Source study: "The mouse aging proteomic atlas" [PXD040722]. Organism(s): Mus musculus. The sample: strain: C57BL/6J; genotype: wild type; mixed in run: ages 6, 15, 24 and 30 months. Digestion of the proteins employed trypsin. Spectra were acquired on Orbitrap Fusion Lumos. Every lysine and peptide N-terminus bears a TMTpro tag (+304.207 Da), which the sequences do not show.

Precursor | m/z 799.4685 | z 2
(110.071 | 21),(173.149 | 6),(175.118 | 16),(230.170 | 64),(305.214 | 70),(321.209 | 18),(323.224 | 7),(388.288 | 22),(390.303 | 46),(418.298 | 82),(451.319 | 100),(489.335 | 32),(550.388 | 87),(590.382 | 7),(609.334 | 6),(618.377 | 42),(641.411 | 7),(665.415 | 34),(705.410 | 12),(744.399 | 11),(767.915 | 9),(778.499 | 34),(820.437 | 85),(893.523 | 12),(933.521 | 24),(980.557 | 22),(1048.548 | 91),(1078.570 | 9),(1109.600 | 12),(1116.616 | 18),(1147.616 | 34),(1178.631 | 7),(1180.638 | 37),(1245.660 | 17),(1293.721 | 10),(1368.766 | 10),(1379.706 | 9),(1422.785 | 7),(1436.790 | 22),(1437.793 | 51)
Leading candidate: IAESDIDVK
P(correct): 99%
Competing matches: -
Molecular formula: C58[13C]14H122N12[15N]4O23; Monoisotopic mass: 1596.9220 Da; Mass error: +0.3 ppm; Backbone bonds with an ion: 8 of 8; From protein: Pleckstrin homology domain-containing family A member 7 (Plekha7, Q3UIL6); Location: 683-691; Taxon: Mus musculus; Order not fixed by the main ion series: none
Peak identities:
  305.214 whole tag
  390.303 a1
  418.298 b1
  451.319 y1
  489.335 b2
  550.388 y2
  590.382 a3
  618.377 b3
  665.415 y3
  705.410 b4
  778.499 y4
  820.437 b5
  893.523 y5
  933.521 b6
  980.557 y6
  1048.548 b7
  1109.600 y7
  1147.616 b8
  1180.638 y8